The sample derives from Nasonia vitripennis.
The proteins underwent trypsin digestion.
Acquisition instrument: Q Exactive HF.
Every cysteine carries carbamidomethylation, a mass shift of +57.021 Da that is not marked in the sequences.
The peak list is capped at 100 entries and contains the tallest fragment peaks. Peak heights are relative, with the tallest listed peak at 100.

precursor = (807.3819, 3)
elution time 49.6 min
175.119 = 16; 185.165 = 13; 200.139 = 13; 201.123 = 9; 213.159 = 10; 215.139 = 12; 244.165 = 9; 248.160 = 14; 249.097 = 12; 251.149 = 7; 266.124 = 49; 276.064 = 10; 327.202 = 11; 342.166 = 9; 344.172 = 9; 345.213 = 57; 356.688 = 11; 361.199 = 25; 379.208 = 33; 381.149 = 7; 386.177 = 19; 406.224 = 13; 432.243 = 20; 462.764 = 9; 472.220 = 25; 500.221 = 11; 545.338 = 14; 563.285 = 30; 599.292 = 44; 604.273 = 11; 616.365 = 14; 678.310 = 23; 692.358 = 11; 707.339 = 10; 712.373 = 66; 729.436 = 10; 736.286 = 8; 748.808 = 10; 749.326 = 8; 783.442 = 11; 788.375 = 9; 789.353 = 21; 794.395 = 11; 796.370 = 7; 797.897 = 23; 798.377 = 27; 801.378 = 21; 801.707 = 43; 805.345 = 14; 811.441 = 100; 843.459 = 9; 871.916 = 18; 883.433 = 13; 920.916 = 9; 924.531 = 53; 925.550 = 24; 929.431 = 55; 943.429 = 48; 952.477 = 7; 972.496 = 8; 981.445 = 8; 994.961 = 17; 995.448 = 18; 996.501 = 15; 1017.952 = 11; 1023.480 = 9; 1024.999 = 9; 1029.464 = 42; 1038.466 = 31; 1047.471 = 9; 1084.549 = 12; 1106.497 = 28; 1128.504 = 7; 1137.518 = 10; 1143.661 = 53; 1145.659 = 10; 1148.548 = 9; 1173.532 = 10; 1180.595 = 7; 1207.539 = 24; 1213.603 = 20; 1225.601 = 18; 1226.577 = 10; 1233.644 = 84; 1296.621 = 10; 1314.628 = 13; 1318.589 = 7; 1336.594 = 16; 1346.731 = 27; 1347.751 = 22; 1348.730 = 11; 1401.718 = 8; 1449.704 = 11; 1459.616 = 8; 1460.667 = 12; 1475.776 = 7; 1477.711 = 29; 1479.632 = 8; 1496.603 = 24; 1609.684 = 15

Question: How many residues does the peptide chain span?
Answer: Number of residues: 20.

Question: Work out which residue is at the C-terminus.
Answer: Lysine, i.e. K.

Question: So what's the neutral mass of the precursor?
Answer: 2419.124 Da; that is (m/z − 1.00728) times 3.

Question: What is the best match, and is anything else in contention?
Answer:
1) RNDNVLVLCETYHQDMSPTK 0.99

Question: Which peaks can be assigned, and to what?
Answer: 248.160: y2, 345.213: y3, 432.243: y4, 563.285: y5, 678.310: y6, 943.429: y8, 472.220: y8++, 1106.497: y9, 1207.539: y10, 604.273: y10++, 1336.594: y11, 1496.603: y12, 748.808: y12++, 1609.684: y13, 805.345: y13++, 386.177: b3, 500.221: b4, 599.292: b5, 712.373: b6, 356.688: b6++, 811.441: b7, 406.224: b7++, 924.531: b8, 462.764: b8++, 1084.549: b9, 1213.603: b10, 1314.628: b11, 1477.711: b12, 871.916: b14++, 929.431: b15++, 994.961: b16++, 1038.466: b17++, 1137.518: b19++, 327.202: y3-H2O, 789.353: y7-NH3, 1318.589: y11-H2O, 1296.621: b11-H2O, 1460.667: b12-NH3, 920.916: b15-NH3++, 1029.464: b17-H2O++, 1128.504: b19-H2O++, 783.442: a7, 1449.704: a12, 801.378: precursor-H2O+++, 801.707: precursor-NH3+++, 185.165: internal VL-CO, 213.159: internal VL, 266.124: internal HQ, 381.149: internal HQD

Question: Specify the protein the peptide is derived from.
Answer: Glutamine synthetase (A0A7M7T9S9), residues 135 to 154.

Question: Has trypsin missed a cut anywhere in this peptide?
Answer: Missed sites: 1, after R1.